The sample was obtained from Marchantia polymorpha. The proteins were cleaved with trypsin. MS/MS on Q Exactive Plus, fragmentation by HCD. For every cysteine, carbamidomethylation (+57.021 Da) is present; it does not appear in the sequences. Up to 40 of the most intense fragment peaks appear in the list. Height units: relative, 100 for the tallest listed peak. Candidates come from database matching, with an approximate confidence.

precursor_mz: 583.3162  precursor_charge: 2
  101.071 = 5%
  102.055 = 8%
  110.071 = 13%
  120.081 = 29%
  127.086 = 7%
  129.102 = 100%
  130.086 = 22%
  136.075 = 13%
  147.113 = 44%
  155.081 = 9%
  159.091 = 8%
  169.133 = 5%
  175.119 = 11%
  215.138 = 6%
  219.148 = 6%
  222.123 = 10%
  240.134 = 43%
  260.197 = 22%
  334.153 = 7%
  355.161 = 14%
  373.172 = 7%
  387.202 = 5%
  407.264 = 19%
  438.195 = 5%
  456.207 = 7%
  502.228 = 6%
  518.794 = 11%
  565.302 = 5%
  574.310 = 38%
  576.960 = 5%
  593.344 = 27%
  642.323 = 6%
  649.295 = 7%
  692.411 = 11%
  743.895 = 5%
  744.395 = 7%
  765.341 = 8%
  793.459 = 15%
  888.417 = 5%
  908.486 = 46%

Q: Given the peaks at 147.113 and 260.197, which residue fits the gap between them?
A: Gap: 113.084 | Match: leucine or isoleucine (L/I) | Residue mass: 113.084

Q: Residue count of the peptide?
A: Length: 9 residues.

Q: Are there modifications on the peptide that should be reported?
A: The answer is no.

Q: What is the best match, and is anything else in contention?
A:
1. EKDTVWFIK: confident, 99%

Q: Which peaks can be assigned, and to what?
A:
102.055,a1
120.081,Imm-F
129.102,y1-18
130.086,y1-17
147.113,y1
159.091,Imm-W
240.134,b2-18
260.197,y2
334.153,int(WF)
355.161,b3-18
373.172,b3
387.202,int(TVW)
407.264,y3
456.207,b4-18
502.228,int(DTVW)
518.794,y8^2+
574.310,p-18^2+
593.344,y4
692.411,y5
793.459,y6
888.417,b7-18
908.486,y7

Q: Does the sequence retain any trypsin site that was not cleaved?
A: Missed cleavage count: 1; located after K2.